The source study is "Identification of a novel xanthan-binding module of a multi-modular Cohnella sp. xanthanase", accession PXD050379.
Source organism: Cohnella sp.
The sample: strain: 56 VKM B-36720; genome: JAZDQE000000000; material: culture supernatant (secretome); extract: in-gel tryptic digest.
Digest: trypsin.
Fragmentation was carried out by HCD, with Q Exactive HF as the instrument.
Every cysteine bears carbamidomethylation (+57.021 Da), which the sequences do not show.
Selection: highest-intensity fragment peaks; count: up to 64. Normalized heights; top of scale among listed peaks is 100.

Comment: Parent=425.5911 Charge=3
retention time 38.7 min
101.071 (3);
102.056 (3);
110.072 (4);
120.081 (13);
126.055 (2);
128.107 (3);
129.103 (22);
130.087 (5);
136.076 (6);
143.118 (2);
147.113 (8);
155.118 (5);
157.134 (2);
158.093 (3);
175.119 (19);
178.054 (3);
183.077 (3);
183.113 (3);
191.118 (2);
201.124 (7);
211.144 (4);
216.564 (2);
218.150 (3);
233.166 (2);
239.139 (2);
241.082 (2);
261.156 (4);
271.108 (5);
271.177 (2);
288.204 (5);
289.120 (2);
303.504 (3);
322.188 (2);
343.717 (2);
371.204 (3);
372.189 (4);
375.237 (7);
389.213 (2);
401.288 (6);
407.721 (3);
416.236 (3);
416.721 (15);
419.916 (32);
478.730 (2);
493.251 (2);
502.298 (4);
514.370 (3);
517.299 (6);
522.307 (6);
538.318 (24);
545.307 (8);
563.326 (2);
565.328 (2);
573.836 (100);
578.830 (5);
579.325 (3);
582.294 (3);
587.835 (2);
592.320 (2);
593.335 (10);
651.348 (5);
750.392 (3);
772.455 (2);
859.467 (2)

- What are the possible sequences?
  KAFREEILIR [high]

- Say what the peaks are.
  y9++	573.836
precursor-NH3+++	419.916
y8++	538.318
y1+	175.119
F immonium	120.081
y3+	401.288
y2+	288.204
E immonium	102.056
y4+	514.370
b2-NH3+	183.113
y1-NH3+	158.093
y9-NH3++	565.328
y2-NH3+	271.177
y6+	772.455

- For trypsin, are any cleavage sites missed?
  No cut occurred after K1 and R4, so the count is 2.

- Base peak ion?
  m/z 573.836 is identified as y9++, representing the last 9 residues (AFREEILIR), charge 2+.

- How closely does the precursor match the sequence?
  Theoretical m/z = 425.5908, thus error = +0.6 ppm.

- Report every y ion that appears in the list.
  y1, y2, y3, y4, y6, y8 and y9.